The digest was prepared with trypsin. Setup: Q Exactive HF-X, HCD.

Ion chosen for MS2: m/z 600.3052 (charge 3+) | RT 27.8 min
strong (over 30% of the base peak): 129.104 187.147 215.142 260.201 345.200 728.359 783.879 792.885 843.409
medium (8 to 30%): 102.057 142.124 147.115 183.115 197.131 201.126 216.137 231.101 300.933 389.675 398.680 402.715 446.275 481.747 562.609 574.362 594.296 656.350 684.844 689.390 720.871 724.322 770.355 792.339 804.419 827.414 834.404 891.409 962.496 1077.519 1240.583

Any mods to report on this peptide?
Yes. The peptide carries the following: deamidation on N10.

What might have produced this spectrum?
ITESKYDGTN(deam)DKGELK (prob. 99%)

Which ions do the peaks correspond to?
843.409 (y15++), 129.104 (y1-H2O), 187.147 (a2), 792.885 (y14++), 728.359 (y13++), 260.201 (y2), 783.879 (y14-H2O++), 215.142 (b2), 345.200 (y6++), 562.609 (y15+++), 804.419 (y7), 689.390 (y6), 147.115 (y1), 216.137 (internal SK), 834.404 (y15-H2O++), 574.362 (y5), 962.496 (y9), 197.131 (b2-H2O), 1240.583 (y11), 594.296 (prec-H2O+++), 684.844 (y12++), 481.747 (y9++), 770.355 (b14++), 402.715 (y7++), 1077.519 (y10), 102.057 (E immonium), 231.101 (internal TE)